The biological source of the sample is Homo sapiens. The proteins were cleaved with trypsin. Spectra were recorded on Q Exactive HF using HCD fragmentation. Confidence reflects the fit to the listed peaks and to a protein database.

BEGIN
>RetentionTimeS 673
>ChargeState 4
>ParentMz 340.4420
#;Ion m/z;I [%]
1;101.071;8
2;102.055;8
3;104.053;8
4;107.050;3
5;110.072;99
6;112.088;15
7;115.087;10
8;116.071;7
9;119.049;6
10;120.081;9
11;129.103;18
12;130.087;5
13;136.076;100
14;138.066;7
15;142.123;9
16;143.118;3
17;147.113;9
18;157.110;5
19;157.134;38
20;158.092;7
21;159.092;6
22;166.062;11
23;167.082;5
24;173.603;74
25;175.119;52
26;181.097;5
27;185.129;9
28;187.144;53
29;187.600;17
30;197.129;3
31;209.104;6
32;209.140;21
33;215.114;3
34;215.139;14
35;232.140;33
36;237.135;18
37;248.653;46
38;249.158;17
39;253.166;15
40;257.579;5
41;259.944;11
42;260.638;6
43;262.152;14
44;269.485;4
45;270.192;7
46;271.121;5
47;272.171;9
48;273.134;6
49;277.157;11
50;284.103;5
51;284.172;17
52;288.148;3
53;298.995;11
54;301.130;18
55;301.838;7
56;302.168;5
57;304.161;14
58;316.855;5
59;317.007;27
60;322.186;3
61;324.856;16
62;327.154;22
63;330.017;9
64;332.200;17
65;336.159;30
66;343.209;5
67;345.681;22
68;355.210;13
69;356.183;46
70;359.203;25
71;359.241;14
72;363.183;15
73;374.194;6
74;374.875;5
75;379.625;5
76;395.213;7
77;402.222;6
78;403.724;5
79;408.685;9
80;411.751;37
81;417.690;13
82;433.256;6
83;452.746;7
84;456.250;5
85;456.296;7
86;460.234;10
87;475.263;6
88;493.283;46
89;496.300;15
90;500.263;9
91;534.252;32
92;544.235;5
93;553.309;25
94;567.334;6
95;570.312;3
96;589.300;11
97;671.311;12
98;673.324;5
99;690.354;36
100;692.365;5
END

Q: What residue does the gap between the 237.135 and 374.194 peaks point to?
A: The observed gap, 137.059, agrees with the residue mass of histidine (H), 137.059.

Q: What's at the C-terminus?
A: R = arginine.

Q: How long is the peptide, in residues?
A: The peptide is 11 residues long.

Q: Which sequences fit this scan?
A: HVHYLRPPPSR (prob. 0.99)

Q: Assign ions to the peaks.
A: Imm-H (110.072) | Imm-R-17 (112.088) | Imm-Y (136.076) | y1-18 (157.110) | y1-17 (158.092) | y1 (175.119) | b3^2 (187.600) | a2 (209.140) | b2 (237.135) | y2 (262.152) | b6^3 (269.485) | y5^2 (277.157) | b7^3 (301.838) | y6^2 (355.210) | b3-18 (356.183) | y3 (359.203) | b3 (374.194) | y9^3 (374.875) | b6-17^2 (395.213) | b6^2 (403.724) | y7^2 (411.751) | YLR internal (433.256) | y4 (456.250) | y8^2 (493.283) | y5 (553.309) | HYLR internal (570.312)

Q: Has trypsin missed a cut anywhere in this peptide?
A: Count: 0.

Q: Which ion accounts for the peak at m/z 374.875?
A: The ion observed at m/z 374.875 is y9^3. It represents the last 9 residues (HYLRPPPSR), charge 3+.

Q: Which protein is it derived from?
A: Brevican core protein (BCAN, Q96GW7), residues 58 to 68.